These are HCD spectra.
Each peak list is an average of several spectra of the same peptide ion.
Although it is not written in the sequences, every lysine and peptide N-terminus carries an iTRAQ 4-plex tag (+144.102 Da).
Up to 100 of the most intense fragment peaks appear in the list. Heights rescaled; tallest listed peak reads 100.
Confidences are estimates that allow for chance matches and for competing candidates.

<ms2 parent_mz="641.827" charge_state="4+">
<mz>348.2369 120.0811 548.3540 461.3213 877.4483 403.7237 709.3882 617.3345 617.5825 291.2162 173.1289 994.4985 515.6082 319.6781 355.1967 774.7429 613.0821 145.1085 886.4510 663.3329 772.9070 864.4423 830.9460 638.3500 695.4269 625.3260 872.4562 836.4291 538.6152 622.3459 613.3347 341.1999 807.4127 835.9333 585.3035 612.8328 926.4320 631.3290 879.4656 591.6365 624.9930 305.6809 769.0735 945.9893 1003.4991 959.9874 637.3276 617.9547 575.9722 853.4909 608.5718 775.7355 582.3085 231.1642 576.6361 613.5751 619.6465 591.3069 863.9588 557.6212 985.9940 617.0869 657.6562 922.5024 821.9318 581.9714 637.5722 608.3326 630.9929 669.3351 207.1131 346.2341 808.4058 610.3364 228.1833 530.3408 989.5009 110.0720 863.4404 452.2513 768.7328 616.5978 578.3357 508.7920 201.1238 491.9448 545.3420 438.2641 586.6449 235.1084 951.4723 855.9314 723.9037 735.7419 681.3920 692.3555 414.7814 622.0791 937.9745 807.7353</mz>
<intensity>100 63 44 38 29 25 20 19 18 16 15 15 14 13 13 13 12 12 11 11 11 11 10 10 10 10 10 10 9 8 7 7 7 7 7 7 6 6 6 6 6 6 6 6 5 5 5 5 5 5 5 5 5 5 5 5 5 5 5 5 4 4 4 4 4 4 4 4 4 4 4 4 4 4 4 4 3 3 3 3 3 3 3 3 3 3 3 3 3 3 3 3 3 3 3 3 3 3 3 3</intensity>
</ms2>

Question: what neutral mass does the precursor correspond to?
2563.279 Da, found by subtracting 1.00728 from the m/z and multiplying the difference by 4.

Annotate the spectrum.
291.22 y1 +K | 348.24 y2 +G | 461.32 y3 +L | 231.16 y3²⁺ | 548.35 y4 +S | 695.43 y5 +F | 853.49 y7 +GT | 638.35 b4 | 319.68 b4²⁺ | 709.39 b5 +A | 355.20 b5²⁺ | 403.72 b6²⁺ +P | 452.25 b7²⁺ +P | 508.79 b8²⁺ +L | 772.91 b12²⁺ | 515.61 b12³⁺ | 530.34 y4-H2O | 830.95 y14-H3PO4²⁺ | 879.47 y15-H3PO4²⁺ | 692.36 b5-NH3 | 807.41 b13-H3PO4²⁺ | 835.93 b14-H3PO4²⁺ | 926.43 b15-H2O²⁺ | 959.99 b16-H3PO4²⁺ | 681.39 a5 | 617.33 prec-H3PO4⁴⁺ | 637.33 prec-H2O⁴⁺ | 637.57 prec-NH3⁴⁺ | 173.13 SL-CO internal | 201.12 SL internal | 207.11 FS-CO internal | 235.11 FS internal | 110.07 immonium H | 120.08 immonium F | 145.11 whole tag | 617.58 prec-H3PO4⁴⁺ iso1 | 836.43 b14-H3PO4²⁺ iso1

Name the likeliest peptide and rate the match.
HRAEAPPLQREDS[Phospho]GTFSLGK
Estimated probability: 0.98

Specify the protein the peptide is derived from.
Interferon-inducible double-stranded RNA-dependent protein kinase activator A (Prkra, Q9WTX2), residues 6 to 25.

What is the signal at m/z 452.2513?
m/z 452.2513 is identified as b7²⁺, representing the first 7 residues (HRAEAPP), charge 2+.

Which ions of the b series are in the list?
b4, b5, b6, b7, b8 and b12.

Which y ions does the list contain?
y1, y2, y3, y4, y5 and y7.